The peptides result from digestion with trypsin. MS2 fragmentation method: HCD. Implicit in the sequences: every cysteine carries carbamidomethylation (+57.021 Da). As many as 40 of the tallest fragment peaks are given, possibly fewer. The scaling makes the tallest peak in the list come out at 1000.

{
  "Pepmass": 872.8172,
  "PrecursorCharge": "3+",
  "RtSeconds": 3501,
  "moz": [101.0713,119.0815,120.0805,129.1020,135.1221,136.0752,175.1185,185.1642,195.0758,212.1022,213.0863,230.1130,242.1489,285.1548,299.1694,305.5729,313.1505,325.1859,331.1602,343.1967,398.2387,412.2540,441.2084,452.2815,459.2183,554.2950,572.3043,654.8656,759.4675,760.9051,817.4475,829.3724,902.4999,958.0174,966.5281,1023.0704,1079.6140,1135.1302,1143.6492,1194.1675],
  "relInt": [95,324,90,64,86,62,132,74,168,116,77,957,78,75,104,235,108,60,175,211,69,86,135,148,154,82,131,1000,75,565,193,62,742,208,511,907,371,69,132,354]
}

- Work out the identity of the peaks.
  - y1 +R, 175.1185
- y7, 759.4675
- y11^2+, 654.8656
- y13^2+ +PD, 760.9051
- y14^2+ +I, 817.4475
- y16^2+ +GL, 902.4999
- y17^2+ +Q, 966.5281
- y18^2+ +L, 1023.0704
- y19^2+ +I, 1079.6140
- y20^2+ +Q, 1143.6492
- y21^2+ +T, 1194.1675
- b2 +TQ, 230.1130
- b3 +T, 331.1602
- b4 +Q, 459.2183
- b5 +I, 572.3043
- y17-17^2+, 958.0174
- y20-17^2+, 1135.1302
- b2-18, 212.1022
- b2-17, 213.0863
- b3-18, 313.1505
- b4-18, 441.2084
- b5-18, 554.2950
- internal-QI, 242.1489
- internal-LQG, 299.1694
- internal-TQI-18, 325.1859
- internal-TQI, 343.1967
- internal-ILQG, 412.2540
- Imm-Q, 101.0713
- Imm-Y, 136.0752

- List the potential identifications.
  - TQTQILQGLIPDTRYEVTVVSVR [confident]

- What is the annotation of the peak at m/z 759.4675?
  The m/z 759.4675 peak is y7, meaning the last 7 residues (VTVVSVR), charge 1+.